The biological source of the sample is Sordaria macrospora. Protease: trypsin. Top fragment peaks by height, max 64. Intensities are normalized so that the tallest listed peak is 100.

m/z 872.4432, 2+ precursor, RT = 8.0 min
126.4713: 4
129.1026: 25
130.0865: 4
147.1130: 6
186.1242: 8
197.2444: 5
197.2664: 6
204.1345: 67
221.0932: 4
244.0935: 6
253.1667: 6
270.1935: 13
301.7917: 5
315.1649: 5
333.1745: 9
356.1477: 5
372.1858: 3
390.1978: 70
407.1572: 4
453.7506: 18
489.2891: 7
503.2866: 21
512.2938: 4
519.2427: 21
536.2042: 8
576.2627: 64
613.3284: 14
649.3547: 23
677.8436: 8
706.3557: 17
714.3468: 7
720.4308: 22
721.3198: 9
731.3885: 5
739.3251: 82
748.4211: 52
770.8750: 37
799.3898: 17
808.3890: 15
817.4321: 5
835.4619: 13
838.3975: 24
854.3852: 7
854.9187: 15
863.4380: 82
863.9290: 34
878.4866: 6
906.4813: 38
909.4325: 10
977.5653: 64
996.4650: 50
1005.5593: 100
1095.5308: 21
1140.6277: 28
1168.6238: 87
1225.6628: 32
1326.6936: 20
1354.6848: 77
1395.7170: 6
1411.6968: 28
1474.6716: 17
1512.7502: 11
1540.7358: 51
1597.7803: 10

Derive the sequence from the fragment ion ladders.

Precursor at m/z 872.4432 and 2+, hence neutral mass 1742.872 Da.

The y ions, taken from the C-terminus, build up from water plus a proton (19.018):
y1 147.1130: +128.0952 = K
y2 204.1345: +57.0215 = G
y3 333.1745: +129.0400 = E
y4 390.1978: +57.0233 = G
y5 519.2427: +129.0449 = E
y6 576.2627: +57.0200 = G
y7 739.3251: +163.0624 = Y
y8 838.3975: +99.0724 = V
y9 909.4325: +71.0350 = A
y10 996.4650: +87.0325 = S
y11 1095.5308: +99.0658 = V
y 1474.6716: +379.1408 = a gap, left open
Delta mass, final y ion to intact peptide (MH+): 269.21 = a gap, left open

The b ladder begins at 1.007 (a proton) and is read from the N-terminus:
b2 270.1935: +269.1862 = maybe L/I + R; order not shown
b 512.2938: +242.1003 = maybe N + Q; order not shown
b 649.3547: +137.0609 = H
b 748.4211: +99.0664 = V
b 835.4619: +87.0408 = S
b 906.4813: +71.0194 = A
b 1005.5593: +99.0780 = V
b 1168.6238: +163.0645 = Y
b 1225.6628: +57.0390 = G
b 1597.7803: +372.1175 = a gap, left open
The last b ion falls 128.09 short of MH+ minus water, which corresponds to K

From these steps alone: (269.1862 Da)(242.1003 Da)HVSAVYGEGEGK.

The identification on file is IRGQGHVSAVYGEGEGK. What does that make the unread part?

The gap of 269.1862 is IR, calculated 269.185.
The gap of 242.1003 is GQG, calculated 242.102.
Its calculated mass is 1742.870 Da, and the precursor gives 1742.872.

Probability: 99%
Peak annotations:
1005.56  b10
1168.62  b11
739.33  y7
863.44  prec-H2O²⁺
1354.68  b13
390.20  y4
204.13  y2
977.57  a10
576.26  y6
748.42  b7
1540.74  b15
996.47  y10
906.48  b9
770.88  b15²⁺
863.93  prec-NH3²⁺
1225.66  b12
1140.63  a11
1411.70  b14
129.10  y1-H2O
838.40  y8
649.35  b6
720.43  a7
519.24  y5
1095.53  y11
503.29  b10²⁺
1326.69  a13
453.75  b9²⁺
799.39  b16²⁺
706.36  b14²⁺
1474.67  y15
613.33  b12²⁺
835.46  b8
270.19  b2
1512.75  a15
909.43  y9
1597.78  b16
333.17  y3
721.32  y7-H2O
677.84  b13²⁺
186.12  y2-H2O
253.17  b2-NH3
244.09  internal-GEG
147.11  y1
315.16  y3-H2O
817.43  b8-H2O
731.39  b7-NH3
407.16  internal-YGEG
130.09  y1-NH3
221.09  internal-YG
512.29  b5
372.19  y4-H2O